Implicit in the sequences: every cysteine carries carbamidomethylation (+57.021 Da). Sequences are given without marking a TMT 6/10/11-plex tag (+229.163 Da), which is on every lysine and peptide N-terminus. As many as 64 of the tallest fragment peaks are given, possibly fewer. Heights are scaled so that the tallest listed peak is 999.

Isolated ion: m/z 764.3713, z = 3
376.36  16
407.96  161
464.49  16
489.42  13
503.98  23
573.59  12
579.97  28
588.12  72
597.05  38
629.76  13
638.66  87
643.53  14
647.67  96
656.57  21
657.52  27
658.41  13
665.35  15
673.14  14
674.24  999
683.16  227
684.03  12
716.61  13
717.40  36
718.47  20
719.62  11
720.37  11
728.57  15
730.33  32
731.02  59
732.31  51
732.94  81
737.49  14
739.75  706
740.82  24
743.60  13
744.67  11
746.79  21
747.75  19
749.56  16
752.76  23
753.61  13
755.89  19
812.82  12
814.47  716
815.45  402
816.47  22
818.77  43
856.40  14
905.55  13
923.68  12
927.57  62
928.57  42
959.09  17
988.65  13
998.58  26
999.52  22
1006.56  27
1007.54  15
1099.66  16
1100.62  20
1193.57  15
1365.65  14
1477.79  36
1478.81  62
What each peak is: 717.40 -> y6, 814.47 -> y7 +P, 407.96 -> y7^2, 927.57 -> y8 +L, 998.58 -> y9 +A, 1099.66 -> y10 +T, 1006.56 -> b7, 647.67 -> b9^2 +WT, 683.16 -> b10^2 +A, 1477.79 -> b11 +L, 739.75 -> b11^2, 638.66 -> b9-18^2, 674.24 -> b10-18^2, 730.33 -> b11-18^2, 718.47 -> y6 M+1, 815.45 -> y7 M+1, 928.57 -> y8 M+1, 1007.54 -> b7 M+1
Likeliest peptide: YDPDANTWTALPPMNEAR
Est. probability: 0.99
Modifications: only the fixed ones; Elemental formula: C98[13C]4H152N25[15N]O32S; Calculated monoisotopic mass: 2290.0891 Da; Share of listed intensity explained: 78%; Residues the ladder does not order: Y1-T7, P13-R18

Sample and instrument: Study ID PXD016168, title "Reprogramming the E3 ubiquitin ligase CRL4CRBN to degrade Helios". Organism: Homo sapiens. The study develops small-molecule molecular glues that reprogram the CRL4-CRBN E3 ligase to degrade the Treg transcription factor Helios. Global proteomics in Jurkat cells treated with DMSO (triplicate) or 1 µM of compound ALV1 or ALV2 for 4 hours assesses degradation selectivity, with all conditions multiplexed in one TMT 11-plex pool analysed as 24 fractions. Experimental condition: run type: fraction series; strain: Jurkat; material: cells; health: T-cell acute lymphoblastic leukemia cell line; time: 4 hours; tmt channels: vehicle (DMSO) x3, ALV1 1 µM, ALV2 1 µM; fraction: 14. For digestion, trypsin was used. Peptides were fragmented with CID and the spectra were recorded on Orbitrap Fusion Lumos. The fragment scans are low resolution (about ±0.5 m/z).